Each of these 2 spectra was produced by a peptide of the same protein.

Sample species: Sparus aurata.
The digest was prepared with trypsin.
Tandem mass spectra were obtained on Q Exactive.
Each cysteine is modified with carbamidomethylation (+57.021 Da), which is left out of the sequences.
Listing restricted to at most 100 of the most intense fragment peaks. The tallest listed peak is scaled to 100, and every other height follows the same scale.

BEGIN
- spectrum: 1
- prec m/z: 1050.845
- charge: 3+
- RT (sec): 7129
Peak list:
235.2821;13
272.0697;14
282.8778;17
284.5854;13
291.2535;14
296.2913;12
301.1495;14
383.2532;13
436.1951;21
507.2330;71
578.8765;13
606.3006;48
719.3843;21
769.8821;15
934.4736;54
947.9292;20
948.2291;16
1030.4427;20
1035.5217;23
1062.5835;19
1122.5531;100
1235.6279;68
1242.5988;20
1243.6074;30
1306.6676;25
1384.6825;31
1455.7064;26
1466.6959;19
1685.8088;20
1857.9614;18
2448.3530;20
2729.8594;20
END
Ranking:
* TEDSAQQNRVIAAATQCALSTSQLVACTR (confidence 99%)
Annotation: [(301.15, "internal ATQ"), (436.20, "y3"), (507.23, "y4"), (606.30, "y5"), (719.38, "y6"), (769.88, "b15-H2O^2"), (934.47, "y8"), (1030.44, "b9"), (1035.52, "y9"), (1122.55, "y10"), (1235.63, "y11"), (1242.60, "b11"), (1243.61, "b11+i"), (1306.67, "y12"), (1384.68, "b13"), (1455.71, "b14"), (1466.70, "y13")]

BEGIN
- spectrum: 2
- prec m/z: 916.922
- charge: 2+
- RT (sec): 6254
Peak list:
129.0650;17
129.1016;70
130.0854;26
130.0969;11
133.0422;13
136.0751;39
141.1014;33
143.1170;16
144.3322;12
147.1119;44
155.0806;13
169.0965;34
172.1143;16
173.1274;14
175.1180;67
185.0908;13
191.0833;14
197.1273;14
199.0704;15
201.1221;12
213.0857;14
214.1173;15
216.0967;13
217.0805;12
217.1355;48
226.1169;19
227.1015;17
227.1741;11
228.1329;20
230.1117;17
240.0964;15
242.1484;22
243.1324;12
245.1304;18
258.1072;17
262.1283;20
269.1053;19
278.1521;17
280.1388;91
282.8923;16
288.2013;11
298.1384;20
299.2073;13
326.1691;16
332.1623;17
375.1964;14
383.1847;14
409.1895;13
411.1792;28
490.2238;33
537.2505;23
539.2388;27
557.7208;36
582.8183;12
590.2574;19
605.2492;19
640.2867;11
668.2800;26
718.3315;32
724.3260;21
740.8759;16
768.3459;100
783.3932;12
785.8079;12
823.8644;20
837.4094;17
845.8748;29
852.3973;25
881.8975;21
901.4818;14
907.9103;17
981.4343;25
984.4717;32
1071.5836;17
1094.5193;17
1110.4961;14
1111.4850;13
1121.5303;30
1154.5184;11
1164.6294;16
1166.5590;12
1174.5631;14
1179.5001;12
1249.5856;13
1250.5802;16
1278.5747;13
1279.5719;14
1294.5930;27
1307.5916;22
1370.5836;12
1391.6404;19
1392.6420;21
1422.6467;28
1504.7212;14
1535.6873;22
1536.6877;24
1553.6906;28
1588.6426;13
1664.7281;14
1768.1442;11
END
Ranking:
* AAHMQEALEESVQMMK (confidence 99%)
Annotation: [(129.10, "y1-H2O"), (130.09, "y1-NH3"), (147.11, "y1"), (262.13, "b3-H2O"), (278.15, "y2"), (280.14, "b3"), (383.18, "a4"), (409.19, "y3"), (411.18, "b4"), (537.25, "y4"), (539.24, "b5"), (590.26, "b11-H2O^2"), (640.29, "b12-NH3^2"), (668.28, "b6"), (768.35, "y13-H2O^2"), (845.87, "y14^2"), (852.40, "b8"), (907.91, "precursor-H2O^2"), (981.43, "b9"), (1094.52, "y9"), (1110.50, "b10"), (1179.50, "b11-H2O"), (1278.57, "b12-H2O"), (1279.57, "b12-NH3"), (1294.59, "y11"), (1422.65, "y12"), (1535.69, "y13-H2O"), (1536.69, "y13-NH3"), (1553.69, "y13")]

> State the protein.
Talin 1 (TLN1, A0A671YKR0).